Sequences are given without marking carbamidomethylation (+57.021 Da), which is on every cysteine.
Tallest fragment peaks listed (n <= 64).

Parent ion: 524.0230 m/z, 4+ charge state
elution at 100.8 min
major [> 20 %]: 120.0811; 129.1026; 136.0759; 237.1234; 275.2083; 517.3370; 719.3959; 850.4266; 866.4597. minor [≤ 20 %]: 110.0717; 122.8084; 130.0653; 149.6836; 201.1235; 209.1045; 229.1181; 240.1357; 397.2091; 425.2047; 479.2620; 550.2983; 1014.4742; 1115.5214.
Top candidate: TYDLLHAWNIFSDIEKK
P(correct): 90%
Could also be: none
Mods: none
Calculated mass: 2092.0629 Da
Precursor mass error: -0.0 ppm
Cleavages seen: 4 of 16
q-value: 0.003
Source protein: Methyltransferase (LOC104649397, A0A3Q7I7C2)
Protein positions: 524-540
Protein's organism: Solanum lycopersicum
Measured neutral mass: 2092.063 Da
Order taken from the database: T1-I10, S12-D13, I14-E15
Peak annotations: imm(H) 110.07, imm(F) 120.08, y1-H2O 129.10, imm(Y) 136.08, int(DL-CO) 201.12, int(HA) 209.10, int(DL) 229.12, a2 237.12, y2 275.21, int(DLLH) 479.26, y4 517.34, y6 719.40, y7 866.46

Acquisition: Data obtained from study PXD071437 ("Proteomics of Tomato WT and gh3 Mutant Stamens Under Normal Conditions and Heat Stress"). Species of origin: Solanum lycopersicum. The sample: strain: Micro-Tom; material: stamens from 10 mm floral buds. The digesting enzyme was trypsin. Mass spectrometer: Q Exactive.